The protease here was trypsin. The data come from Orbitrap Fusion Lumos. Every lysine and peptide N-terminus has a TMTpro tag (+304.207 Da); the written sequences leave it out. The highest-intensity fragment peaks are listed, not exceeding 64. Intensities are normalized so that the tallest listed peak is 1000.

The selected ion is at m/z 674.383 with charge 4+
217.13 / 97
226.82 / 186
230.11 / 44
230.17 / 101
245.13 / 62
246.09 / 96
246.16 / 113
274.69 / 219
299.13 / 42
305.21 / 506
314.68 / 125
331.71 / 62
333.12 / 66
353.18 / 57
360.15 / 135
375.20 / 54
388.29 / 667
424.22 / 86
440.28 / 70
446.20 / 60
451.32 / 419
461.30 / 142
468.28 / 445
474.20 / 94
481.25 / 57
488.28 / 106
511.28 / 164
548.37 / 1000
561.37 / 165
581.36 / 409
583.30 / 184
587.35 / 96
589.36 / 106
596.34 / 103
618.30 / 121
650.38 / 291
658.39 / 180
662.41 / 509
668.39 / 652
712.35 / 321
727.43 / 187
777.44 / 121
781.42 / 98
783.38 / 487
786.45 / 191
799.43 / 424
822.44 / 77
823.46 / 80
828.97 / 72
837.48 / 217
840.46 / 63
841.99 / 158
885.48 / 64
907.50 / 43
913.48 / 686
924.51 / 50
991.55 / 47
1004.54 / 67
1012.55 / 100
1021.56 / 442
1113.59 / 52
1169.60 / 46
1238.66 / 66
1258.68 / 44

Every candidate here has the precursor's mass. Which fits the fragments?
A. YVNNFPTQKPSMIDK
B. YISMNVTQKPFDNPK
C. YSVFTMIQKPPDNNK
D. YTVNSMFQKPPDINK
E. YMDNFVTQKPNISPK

Choice B (YISMNVTQKPFDNPK).

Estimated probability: 0.99
Interpreted peaks:
- internal PF-28, 217.13
- internal TQ, 230.11
- internal PF, 245.13
- internal MN, 246.09
- y2^2+, 274.69
- whole tag, 305.21
- y3^2+, 331.71
- internal SMN, 333.12
- internal PFD, 360.15
- a1, 440.28
- internal ISMN, 446.20
- y1, 451.32
- b1, 468.28
- internal PFDN, 474.20
- y6^2+, 511.28
- y2, 548.37
- internal QK, 561.37
- b2, 581.36
- b3-18, 650.38
- y3, 662.41
- b3, 668.39
- y7^2+, 727.43
- y4, 777.44
- b4-18, 781.42
- b4, 799.43
- b9-17^2+, 828.97
- b9^2+, 837.48
- y9^2+, 841.99
- a5, 885.48
- b5, 913.48
- y5, 924.51
- y6-17, 1004.54
- b6, 1012.55
- y6, 1021.56
- b7, 1113.59